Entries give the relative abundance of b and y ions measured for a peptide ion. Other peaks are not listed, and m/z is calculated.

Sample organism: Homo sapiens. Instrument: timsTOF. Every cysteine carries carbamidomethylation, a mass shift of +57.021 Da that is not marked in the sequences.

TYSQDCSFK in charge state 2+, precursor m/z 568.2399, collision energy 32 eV
381.213 19 y3
541.244 22 y4
595.236 28 b5
656.271 29 y5
784.329 23 y6
871.361 100 y7
1034.425 22 y8

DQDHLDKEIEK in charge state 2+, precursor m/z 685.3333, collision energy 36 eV
276.155 74 y2
359.120 98 b3
389.239 48 y3
496.179 35 b4
518.282 35 y4
609.263 47 b5
646.377 48 y5
724.290 76 b6
761.404 7 y6
852.385 100 b7
874.488 49 y7
981.427 26 b8
1094.511 15 b9
1126.574 32 y9
1223.554 39 b10

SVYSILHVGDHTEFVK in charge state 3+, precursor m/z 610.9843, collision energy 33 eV
350.171 48 b3
584.791 36 y10++
641.333 42 y11++
655.330 27 b12++
697.875 81 y12++
741.391 94 y13++
760.399 51 y6
822.923 81 y14++
932.447 100 y8
1168.575 31 y10

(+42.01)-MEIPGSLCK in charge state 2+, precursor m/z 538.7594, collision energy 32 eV
303.101 29 b2
307.143 22 y2
564.281 38 y5
661.334 100 y6
774.418 68 y7